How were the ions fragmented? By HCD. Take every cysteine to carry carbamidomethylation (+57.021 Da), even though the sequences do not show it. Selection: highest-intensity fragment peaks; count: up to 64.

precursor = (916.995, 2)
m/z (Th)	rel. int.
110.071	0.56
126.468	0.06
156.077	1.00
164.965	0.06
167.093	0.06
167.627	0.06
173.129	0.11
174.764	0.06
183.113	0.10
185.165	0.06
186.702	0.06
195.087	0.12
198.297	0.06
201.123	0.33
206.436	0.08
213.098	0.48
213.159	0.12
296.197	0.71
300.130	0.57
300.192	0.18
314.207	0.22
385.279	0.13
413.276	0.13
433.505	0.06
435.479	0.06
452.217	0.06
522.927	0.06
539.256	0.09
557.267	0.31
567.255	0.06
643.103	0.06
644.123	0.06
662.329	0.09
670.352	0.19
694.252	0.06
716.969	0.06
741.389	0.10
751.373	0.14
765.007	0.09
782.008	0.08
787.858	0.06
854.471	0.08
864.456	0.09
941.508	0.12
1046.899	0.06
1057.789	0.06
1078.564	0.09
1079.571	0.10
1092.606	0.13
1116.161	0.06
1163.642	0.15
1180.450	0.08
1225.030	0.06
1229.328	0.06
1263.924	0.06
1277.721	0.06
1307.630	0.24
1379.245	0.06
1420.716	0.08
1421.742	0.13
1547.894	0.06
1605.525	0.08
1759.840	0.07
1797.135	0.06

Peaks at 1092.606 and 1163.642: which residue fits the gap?
It works out to 71.036, which fits alanine (A) (residue mass 71.037).

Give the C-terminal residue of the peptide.
Histidine (H)

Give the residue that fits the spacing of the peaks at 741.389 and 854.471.
Spacing 113.082 -> leucine or isoleucine (L/I), residue mass 113.084.

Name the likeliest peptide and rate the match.
ISLVLGGDHSLAIGSISGH (99%)

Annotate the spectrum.
110.07 → immonium H
156.08 → y1
173.13 → a2
183.11 → b2-H2O
185.17 → int(LV-CO)
195.09 → y2-H2O
201.12 → b2
213.10 → y2
213.16 → int(LV)
296.20 → b3-H2O
300.13 → y3
300.19 → int(SLV)
314.21 → b3
385.28 → a4
413.28 → b4
539.26 → y6-H2O
557.27 → y6
670.35 → y7
741.39 → y8
854.47 → y9
941.51 → y10
1078.56 → y11
1079.57 → y11 isotope
1092.61 → b11
1163.64 → b12
1307.63 → y14
1420.72 → y15

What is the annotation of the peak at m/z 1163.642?
What appears at m/z 1163.642 is b12, namely the first 12 residues (ISLVLGGDHSLA), charge 1+.